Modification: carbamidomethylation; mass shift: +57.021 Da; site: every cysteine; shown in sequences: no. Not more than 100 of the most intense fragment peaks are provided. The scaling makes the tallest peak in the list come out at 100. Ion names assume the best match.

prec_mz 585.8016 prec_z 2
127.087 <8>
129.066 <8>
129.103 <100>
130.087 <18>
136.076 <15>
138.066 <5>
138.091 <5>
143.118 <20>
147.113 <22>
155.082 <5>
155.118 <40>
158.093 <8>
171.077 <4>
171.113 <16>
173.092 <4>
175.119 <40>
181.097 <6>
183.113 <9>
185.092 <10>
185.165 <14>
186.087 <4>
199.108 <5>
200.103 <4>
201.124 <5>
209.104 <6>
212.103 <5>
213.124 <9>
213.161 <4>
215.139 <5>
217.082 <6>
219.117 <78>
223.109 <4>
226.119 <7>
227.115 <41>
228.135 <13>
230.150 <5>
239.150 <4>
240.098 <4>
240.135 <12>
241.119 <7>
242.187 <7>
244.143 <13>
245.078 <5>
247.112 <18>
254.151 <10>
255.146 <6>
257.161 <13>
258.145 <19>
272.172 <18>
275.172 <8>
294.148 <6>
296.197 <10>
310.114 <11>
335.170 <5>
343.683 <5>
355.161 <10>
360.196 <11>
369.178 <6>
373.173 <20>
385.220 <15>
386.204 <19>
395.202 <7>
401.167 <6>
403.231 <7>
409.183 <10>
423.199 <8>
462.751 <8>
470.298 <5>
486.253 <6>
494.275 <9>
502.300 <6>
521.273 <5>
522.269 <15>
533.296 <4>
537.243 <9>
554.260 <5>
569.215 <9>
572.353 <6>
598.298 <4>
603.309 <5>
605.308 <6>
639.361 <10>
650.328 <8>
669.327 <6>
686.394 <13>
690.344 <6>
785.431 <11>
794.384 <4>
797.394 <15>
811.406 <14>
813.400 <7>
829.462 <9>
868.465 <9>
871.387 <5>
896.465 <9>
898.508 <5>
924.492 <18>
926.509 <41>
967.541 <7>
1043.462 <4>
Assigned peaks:
| m/z | ion |
|---|---|
| 129.103 | y1-H2O |
| 130.087 | y1-NH3 |
| 147.113 | y1 |
| 183.113 | b2-CH4SO |
| 219.117 | a2 |
| 247.112 | b2 |
| 257.161 | y2-H2O |
| 258.145 | y2-NH3 |
| 275.172 | y2 |
| 296.197 | b3-CH4SO |
| 310.114 | int. GDH |
| 360.196 | b3 |
| 385.220 | y3-H2O |
| 386.204 | y3-NH3 |
| 403.231 | y3 |
| 409.183 | int. GDHV |
| 423.199 | int. LGDH |
| 462.751 | y8++ |
| 502.300 | y4 |
| 605.308 | b6-CH4SO |
| 639.361 | y5 |
| 794.384 | y7-NH3 |
| 811.406 | y7 |
| 924.492 | y8 |
Candidate peptides: {"M(ox)VLGDHVQQK": 0.99}
Calculated monoisotopic mass: 1169.5863 Da; Precursor error: +2.0 ppm; Intensity explained: 38%; Backbone bonds with an ion: 7 of 9; From protein: Alanine--tRNA ligase (alaS, P61708); Position in protein: 475-484; Taxon: Treponema denticola; Neutral mass: 1169.589 Da; Order not fixed by the main ion series: M1-V2, G4-D5

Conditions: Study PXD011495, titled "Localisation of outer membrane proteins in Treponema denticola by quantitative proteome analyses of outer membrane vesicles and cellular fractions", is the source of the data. Material from Treponema denticola ATCC 35405 was analysed. The protease used was trypsin. Which instrument and fragmentation? Q Exactive and HCD.